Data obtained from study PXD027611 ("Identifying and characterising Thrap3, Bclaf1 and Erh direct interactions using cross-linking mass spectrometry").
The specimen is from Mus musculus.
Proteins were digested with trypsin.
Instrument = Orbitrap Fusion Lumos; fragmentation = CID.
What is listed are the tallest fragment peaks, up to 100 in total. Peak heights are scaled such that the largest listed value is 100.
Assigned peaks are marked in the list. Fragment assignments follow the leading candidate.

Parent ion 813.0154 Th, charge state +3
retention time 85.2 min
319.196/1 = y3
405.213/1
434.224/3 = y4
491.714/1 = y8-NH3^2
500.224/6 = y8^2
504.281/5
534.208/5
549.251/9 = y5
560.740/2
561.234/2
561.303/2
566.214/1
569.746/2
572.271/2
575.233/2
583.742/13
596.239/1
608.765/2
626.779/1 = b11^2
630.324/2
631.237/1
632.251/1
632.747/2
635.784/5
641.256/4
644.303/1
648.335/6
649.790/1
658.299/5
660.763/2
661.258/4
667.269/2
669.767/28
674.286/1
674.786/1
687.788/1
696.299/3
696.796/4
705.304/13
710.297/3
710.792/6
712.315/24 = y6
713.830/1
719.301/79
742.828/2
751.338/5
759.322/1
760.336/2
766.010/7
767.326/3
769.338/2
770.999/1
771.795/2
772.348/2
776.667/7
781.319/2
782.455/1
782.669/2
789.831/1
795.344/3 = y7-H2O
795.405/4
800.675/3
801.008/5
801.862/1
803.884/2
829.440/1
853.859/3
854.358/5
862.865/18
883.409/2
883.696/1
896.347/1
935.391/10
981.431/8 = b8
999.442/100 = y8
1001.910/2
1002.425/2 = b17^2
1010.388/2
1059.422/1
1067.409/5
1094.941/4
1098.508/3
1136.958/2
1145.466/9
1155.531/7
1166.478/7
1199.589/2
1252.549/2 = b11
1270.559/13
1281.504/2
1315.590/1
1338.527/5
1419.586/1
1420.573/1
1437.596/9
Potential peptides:
1. FKQYANDNGVDGEWTYDDATK (70%)